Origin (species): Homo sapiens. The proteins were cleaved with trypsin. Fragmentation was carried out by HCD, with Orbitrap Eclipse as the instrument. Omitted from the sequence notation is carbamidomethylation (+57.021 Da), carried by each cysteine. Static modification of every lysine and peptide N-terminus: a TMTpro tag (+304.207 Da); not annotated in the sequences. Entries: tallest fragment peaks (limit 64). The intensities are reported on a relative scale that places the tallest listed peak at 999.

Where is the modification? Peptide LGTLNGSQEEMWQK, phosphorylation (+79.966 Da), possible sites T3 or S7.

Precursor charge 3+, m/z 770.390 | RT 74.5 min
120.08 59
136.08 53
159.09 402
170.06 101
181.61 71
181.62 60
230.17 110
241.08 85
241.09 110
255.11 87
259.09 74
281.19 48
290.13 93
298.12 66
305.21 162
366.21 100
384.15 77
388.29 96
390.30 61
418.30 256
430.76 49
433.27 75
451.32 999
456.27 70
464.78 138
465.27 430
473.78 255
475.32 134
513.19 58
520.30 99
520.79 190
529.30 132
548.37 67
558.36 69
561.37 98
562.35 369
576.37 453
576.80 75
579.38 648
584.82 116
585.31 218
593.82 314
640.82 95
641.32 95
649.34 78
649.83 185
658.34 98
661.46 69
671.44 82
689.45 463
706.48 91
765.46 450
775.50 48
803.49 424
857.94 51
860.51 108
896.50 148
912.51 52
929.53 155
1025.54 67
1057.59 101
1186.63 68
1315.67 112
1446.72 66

The site is S7, that is, LGTLNGS[+79.9663]QEEMWQK. b3 at 576.37, b4 at 689.45 and b5 at 803.49 will fit S7 but will not fit T3.

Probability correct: 0.99
Labelled peaks: [(159.09, "Imm-W"), (241.08, "EE-H2O internal"), (259.09, "EE internal"), (305.21, "cleaved tag"), (390.30, "a1"), (418.30, "b1"), (451.32, "y1"), (475.32, "b2"), (548.37, "a3"), (558.36, "b3-H2O"), (561.37, "y2-H2O"), (562.35, "y2-NH3"), (576.37, "b3"), (579.38, "y2"), (661.46, "a4"), (671.44, "b4-H2O"), (689.45, "b4"), (765.46, "y3"), (775.50, "a5"), (803.49, "b5"), (860.51, "b6"), (896.50, "y4"), (929.53, "b7-H3PO4"), (1025.54, "y5"), (1057.59, "b8-H3PO4"), (1186.63, "b9-H3PO4"), (1315.67, "b10-H3PO4"), (1446.72, "b11-H3PO4")]